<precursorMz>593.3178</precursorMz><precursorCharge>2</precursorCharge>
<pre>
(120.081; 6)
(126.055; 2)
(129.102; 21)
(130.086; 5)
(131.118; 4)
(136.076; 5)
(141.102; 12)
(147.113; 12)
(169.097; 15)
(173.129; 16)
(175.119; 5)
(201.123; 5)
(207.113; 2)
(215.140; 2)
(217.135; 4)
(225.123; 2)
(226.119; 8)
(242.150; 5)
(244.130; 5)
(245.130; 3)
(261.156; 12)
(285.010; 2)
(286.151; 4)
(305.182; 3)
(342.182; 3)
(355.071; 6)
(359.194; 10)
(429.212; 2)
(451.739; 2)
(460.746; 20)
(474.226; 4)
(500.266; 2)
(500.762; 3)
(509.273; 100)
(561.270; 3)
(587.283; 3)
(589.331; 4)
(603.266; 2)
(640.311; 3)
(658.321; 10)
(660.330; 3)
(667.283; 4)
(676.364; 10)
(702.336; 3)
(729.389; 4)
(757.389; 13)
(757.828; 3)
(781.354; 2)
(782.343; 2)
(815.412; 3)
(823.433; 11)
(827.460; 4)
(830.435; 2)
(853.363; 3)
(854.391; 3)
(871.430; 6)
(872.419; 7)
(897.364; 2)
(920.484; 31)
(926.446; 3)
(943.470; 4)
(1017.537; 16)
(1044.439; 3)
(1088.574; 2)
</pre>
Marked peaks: y1 +K (147.11); y2 +N (261.16); y6 (589.33); y7 +S (676.36); y8 +F (823.43); y9 +P (920.48); y9++ (460.75); y10 +P (1017.54); y10++ (509.27); y11 +A (1088.57); b2 +PA (169.10); y1-H2O (129.10); y1-NH3 (130.09); y2-NH3 (244.13); y9-H2O++ (451.74); y10-H2O++ (500.27); y10-NH3++ (500.76); a2 (141.10); int(PF-CO) (217.14); int(PF) (245.13); int(PPF) (342.18); int(PPFS) (429.21); int(PFSGTA) (561.27); int(PPFSGT) (587.28); immonium F (120.08)
First choice: PAPPFSGTAVNK [0.99]
Modifications: none
Calculated mass: 1184.6190 Da
Error: +1.7 ppm
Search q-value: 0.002
Precursor neutral mass: 1184.621 Da
Stretches of unproven order: G7-V10

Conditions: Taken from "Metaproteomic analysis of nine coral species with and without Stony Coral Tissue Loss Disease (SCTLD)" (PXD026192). Experimental condition: organism: Pseudodiploria clivosa; material: coral nubbin (tissue with skeleton). The protease used was trypsin. Spectrometer: Orbitrap Fusion Lumos.